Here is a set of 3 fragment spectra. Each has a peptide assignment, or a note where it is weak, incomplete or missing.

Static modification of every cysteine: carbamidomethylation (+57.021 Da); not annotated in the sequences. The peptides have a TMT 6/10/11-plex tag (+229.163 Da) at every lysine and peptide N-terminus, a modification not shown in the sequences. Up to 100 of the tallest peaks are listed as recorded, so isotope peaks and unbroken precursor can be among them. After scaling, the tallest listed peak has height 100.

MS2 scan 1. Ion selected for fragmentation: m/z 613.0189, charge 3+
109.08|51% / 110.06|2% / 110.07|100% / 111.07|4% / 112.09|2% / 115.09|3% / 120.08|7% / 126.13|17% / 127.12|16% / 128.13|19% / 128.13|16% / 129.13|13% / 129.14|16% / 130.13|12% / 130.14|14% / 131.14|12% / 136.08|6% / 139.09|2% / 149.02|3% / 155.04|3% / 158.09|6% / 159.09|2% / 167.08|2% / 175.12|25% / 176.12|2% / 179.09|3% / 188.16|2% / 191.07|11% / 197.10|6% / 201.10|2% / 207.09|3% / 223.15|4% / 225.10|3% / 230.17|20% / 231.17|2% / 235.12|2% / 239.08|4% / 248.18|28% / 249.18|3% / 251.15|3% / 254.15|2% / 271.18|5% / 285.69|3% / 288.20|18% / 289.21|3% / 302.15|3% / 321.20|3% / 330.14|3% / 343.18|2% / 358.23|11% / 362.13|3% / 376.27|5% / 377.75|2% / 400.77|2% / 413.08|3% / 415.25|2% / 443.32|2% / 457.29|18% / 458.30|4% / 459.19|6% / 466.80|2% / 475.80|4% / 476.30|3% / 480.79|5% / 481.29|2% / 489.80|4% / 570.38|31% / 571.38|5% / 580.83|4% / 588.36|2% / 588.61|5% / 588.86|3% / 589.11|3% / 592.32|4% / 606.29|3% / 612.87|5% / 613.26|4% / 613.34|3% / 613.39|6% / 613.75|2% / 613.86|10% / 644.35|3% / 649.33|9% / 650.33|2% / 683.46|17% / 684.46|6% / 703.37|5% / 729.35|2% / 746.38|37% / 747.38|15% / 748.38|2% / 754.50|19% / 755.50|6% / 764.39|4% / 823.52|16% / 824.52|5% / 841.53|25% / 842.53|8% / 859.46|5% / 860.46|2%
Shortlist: {"QVLIASHLPS(-h2o)YELR": 0.75, "QVLIASHLPSYE(-h2o)LR": 0.15}
The peaks do not settle the modification site.
Assignments for the leading candidate:
mz,ion
110.07,immonium H
111.07,immonium H 13C
112.09,immonium R-NH3
126.13,reporter
127.12,reporter
128.13,reporter
128.13,reporter
129.13,reporter
129.14,reporter
130.13,reporter
130.14,reporter
131.14,reporter
136.08,immonium Y
139.09,PS(-h2o)-CO internal
158.09,y1-NH3
167.08,PS(-h2o) internal
175.12,y1
176.12,y1 13C
197.10,SH-CO internal
207.09,SH-H2O internal
223.15,HL-CO internal
225.10,SH internal
230.17,cleaved tag
231.17,cleaved tag 13C
251.15,HL internal
271.18,y2-NH3
288.20,y2
289.21,y2 13C
330.14,PS(-h2o)Y internal
358.23,b1
362.13,S(-h2o)YE internal
457.29,b2
458.30,b2 13C
459.19,PS(-h2o)YE internal
480.79,b7-H2O(2+)
481.29,b7-H2O(2+) 13C
489.80,b7(2+)
570.38,b3
571.38,b3 13C
649.33,y5
650.33,y5 13C
683.46,b4
684.46,b4 13C
729.35,y6-NH3
746.38,y6
747.38,y6 13C
748.38,y6 13C2
754.50,b5
755.50,b5 13C
823.52,b6-H2O
824.52,b6-H2O 13C
841.53,b6
842.53,b6 13C
859.46,y7
860.46,y7 13C

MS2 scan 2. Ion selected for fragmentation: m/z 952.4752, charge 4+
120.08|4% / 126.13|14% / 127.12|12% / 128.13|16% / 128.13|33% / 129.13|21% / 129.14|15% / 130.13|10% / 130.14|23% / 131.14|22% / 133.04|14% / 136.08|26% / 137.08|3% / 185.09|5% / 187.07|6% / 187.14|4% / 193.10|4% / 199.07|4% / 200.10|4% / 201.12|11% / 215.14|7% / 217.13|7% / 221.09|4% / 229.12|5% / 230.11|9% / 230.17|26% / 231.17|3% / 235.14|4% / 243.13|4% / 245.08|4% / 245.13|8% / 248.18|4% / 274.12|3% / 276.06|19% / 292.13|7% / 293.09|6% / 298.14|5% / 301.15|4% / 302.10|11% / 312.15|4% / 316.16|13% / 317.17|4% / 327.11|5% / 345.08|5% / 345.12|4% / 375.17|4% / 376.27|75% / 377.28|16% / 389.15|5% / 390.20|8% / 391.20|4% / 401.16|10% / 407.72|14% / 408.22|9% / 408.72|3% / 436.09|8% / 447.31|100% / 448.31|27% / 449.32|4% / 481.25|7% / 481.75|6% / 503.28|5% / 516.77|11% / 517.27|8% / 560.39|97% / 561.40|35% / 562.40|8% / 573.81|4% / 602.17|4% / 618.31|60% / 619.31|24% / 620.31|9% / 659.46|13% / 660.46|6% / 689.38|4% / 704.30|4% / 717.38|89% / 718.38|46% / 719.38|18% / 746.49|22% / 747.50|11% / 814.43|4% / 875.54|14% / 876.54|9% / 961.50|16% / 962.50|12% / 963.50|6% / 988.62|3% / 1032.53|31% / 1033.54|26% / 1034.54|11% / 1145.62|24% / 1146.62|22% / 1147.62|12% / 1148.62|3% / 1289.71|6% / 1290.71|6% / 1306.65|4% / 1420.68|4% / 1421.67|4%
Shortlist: {"CLDVPFAICDCTTLTQAGYVGEDIESVIAK isolated at M+3": 0.85, "CLDVPFAICDCTTLTQ(deam)AGYVGEDIESVIAK isolated at M+2": 0.10}
The 1 Da shift has two readings: isotope or deamidation.
Intensity explained: 92%
Assignments for the leading candidate:
mz,ion
120.08,immonium F
126.13,reporter
127.12,reporter
128.13,reporter
128.13,reporter
129.13,reporter
129.14,reporter
130.13,reporter
130.14,reporter
131.14,reporter
133.04,immonium C(cam)
136.08,immonium Y
137.08,immonium Y 13C
187.07,GE internal
187.14,TL-CO internal
193.10,GY-CO internal
200.10,QA internal
201.12,LD-CO internal
215.14,TL internal
217.13,PF-CO internal
221.09,GY internal
229.12,LD internal
230.11,TQ internal
230.17,cleaved tag
231.17,cleaved tag 13C
243.13,IE internal
245.08,ED internal
245.13,PF internal
274.12,IC internal
276.06,CD internal
292.13,AGY internal
301.15,TQA internal
302.10,GED internal
312.15,DVP internal
316.16,PFA internal
317.17,PFA internal 13C
376.27,y1
377.28,y1 13C
389.15,ICD internal
390.20,b1
391.20,AGYV internal
401.16,VGED internal
436.09,CDC internal
447.31,y2
448.31,y2 13C
449.32,y2 13C2
503.28,b2
560.39,y3
561.40,y3 13C
562.40,y3 13C2
618.31,b3
619.31,b3 13C
620.31,b3 13C2
659.46,y4
660.46,y4 13C
689.38,a4
704.30,PFAICD internal
717.38,b4
718.38,b4 13C
719.38,b4 13C2
746.49,y5
747.50,y5 13C
814.43,b5
875.54,y6
876.54,y6 13C
961.50,b6
962.50,b6 13C
963.50,b6 13C2
988.62,y7
1032.53,b7
1033.54,b7 13C
1034.54,b7 13C2
1145.62,b8
1146.62,b8 13C
1147.62,b8 13C2
1148.62,b8 13C3
1289.71,y10
1290.71,y10 13C
1420.68,b10
1421.67,b10 13C

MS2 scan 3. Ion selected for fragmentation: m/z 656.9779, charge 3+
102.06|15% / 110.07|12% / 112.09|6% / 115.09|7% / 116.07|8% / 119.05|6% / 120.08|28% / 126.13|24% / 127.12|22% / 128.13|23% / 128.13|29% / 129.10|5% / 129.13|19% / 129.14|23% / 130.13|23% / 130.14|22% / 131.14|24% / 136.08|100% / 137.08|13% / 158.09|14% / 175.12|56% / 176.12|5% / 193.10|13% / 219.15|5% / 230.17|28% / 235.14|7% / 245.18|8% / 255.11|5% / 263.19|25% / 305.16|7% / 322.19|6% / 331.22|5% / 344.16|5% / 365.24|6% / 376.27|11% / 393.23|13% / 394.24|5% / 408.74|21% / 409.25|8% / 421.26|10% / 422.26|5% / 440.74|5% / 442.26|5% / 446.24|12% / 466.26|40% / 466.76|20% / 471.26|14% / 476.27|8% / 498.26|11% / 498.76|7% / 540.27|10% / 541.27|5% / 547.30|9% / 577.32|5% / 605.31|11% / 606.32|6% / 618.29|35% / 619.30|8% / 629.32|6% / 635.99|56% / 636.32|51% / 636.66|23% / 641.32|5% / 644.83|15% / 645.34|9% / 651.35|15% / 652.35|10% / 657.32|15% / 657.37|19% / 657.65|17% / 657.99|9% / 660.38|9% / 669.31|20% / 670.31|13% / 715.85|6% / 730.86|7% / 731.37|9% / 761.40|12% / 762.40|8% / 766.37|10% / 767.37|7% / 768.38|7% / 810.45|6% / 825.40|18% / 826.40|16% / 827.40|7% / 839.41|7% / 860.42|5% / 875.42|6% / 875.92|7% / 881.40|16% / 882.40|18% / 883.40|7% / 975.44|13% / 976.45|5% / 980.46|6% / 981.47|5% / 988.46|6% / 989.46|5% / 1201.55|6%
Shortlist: {"YM(ox)EVGYVDDTEFVR isolated at M+1": 0.99}
Intensity explained: 54%
Assignments:
mz,ion
102.06,immonium E
112.09,immonium R-NH3
120.08,immonium F
126.13,reporter
127.12,reporter
128.13,reporter
128.13,reporter
129.13,reporter
129.14,reporter
130.13,reporter
130.14,reporter
131.14,reporter
136.08,immonium Y
137.08,immonium Y 13C
158.09,y1-NH3
175.12,y1
176.12,y1 13C
230.17,cleaved tag
365.24,a1
393.23,b1
394.24,b1 13C
421.26,y3
422.26,y3 13C
476.27,b2-CH4SO
540.27,b2
541.27,b2 13C
605.31,b3-CH4SO
606.32,b3-CH4SO 13C
641.32,a3
651.35,y5
652.35,y5 13C
669.31,b3
670.31,b3 13C
761.40,b5-CH4SO
762.40,b5-CH4SO 13C
766.37,y6
767.37,y6 13C
768.38,y6 13C2
825.40,b5
826.40,b5 13C
827.40,b5 13C2
881.40,y7
882.40,y7 13C
883.40,y7 13C2
980.46,y8
981.47,y8 13C
988.46,b6
989.46,b6 13C

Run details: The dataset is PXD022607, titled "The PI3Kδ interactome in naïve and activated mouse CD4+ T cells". This sample is of Mus musculus origin. Affinity purification of biotin-tagged PI3K p110δ from primary mouse CD4+ T cells, compared with control purifications from BirA-only mice, identifies the p110δ interactome. Purifications from unstimulated and TCR-stimulated cells were compared, and the interactome of naïve CD4+ T cells was compared with that of IL-2-expanded T cell blasts. Three independent experiments were TMT10plex-labelled and pooled. Sample details: material: CD4+ T cell blasts; extract: streptavidin affinity purification; mixed: p110δ-AviTag vs control pull-down, unstimulated vs TCR-stimulated. Digest: trypsin. Instrument: Q Exactive Plus, HCD.